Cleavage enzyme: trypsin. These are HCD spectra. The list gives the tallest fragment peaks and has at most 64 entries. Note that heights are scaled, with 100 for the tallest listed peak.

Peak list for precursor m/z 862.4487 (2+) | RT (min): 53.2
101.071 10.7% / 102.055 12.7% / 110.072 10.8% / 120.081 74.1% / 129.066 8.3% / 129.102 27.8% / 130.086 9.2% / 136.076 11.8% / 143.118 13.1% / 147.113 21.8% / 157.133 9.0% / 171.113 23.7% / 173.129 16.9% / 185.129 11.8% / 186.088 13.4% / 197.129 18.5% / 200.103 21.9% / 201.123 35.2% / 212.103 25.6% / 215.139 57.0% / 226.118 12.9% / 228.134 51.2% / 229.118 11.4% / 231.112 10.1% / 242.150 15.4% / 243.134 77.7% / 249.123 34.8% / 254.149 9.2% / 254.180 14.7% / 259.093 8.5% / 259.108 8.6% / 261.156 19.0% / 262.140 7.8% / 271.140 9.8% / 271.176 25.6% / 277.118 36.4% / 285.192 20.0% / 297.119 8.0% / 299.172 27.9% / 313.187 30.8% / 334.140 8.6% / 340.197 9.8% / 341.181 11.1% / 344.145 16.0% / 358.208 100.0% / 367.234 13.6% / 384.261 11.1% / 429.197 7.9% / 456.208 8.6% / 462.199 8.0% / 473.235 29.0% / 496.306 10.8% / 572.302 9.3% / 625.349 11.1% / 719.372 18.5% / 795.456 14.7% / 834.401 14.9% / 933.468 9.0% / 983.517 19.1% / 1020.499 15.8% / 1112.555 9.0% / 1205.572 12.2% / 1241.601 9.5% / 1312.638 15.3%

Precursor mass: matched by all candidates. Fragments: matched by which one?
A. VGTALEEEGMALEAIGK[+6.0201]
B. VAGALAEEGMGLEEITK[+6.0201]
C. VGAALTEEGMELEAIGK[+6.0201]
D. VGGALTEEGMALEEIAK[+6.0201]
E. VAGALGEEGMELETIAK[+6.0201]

B. Matched b and y ion counts: 0 for A, 11 for B, 3 for C, 0 for D and 4 for E.

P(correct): 0.99
Annotated peaks: 102.06 is imm(E), 143.12 is a2, 171.11 is b2, 228.13 is b3, 254.18 is y2, 271.18 is a4, 299.17 is b4, 496.31 is y4, 625.35 is y5, 795.46 is y7, 983.52 is y9, 1112.56 is y10, 1241.60 is y11, 1312.64 is y12